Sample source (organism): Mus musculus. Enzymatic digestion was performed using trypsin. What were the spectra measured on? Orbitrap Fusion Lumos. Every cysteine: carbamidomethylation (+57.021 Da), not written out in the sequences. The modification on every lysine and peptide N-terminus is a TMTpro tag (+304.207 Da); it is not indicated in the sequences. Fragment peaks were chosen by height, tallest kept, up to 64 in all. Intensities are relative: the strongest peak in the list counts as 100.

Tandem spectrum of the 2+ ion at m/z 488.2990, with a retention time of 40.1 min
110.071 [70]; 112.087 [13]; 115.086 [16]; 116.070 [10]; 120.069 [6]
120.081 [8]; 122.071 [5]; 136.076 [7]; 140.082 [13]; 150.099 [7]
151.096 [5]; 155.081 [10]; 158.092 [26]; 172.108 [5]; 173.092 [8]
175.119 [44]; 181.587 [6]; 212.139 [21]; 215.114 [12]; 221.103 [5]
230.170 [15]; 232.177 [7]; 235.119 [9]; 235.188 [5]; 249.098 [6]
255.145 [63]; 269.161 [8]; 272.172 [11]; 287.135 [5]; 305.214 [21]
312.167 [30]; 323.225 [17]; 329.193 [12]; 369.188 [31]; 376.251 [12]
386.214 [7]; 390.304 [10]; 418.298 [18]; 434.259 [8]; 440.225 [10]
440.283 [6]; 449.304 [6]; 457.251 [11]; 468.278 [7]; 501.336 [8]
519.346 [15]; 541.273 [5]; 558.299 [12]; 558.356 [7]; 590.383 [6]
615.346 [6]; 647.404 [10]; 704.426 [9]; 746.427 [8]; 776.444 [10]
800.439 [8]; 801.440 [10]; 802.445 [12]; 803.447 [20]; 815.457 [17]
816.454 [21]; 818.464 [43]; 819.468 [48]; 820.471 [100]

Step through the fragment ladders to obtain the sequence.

The precursor ion at m/z 488.2990 carries charge 2+, so its neutral mass is 974.583 Da.

y series, read from the C-terminus, beginning at water plus a proton (19.018):
y1 175.119: +156.101 = R
y2 272.172: +97.053 = P
y3 329.193: +57.021 = G
y4 386.214: +57.021 = G
y5 457.251: +71.037 = A
y6 558.299: +101.048 = T
Interval from the last y ion to the full peptide (MH+): 417.29 = L/I with the terminal +304.21

The b ladder begins at 1.007 (a proton) and is read from the N-terminus:
b1 418.298: +417.291 = L/I with the terminal +304.21
b2 519.346: +101.048 = T
b3 590.383: +71.037 = A
b4 647.404: +57.021 = G
b5 704.426: +57.022 = G
(MH+ - H2O) less the final b ion: 253.15 = possibly P + R

With a calculated mass of 974.583 Da, LTAGGPR is the matched peptide. These steps cannot tell L from I.

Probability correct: 0.99
Matched peaks:
- 255.145: y2-NH3
- 175.119: y1
- 369.188: y4-NH3
- 312.167: y3-NH3
- 158.092: y1-NH3
- 305.214: tag ion
- 418.298: b1
- 519.346: b2
- 112.087: imm(R-NH3)
- 329.193: y3
- 558.299: y6
- 272.172: y2
- 457.251: y5
- 440.225: y5-NH3
- 647.404: b4
- 390.304: a1
- 704.426: b5
- 501.336: b2-H2O
- 386.214: y4
- 590.383: b3
- 541.273: y6-NH3
- 287.135: internal TAGG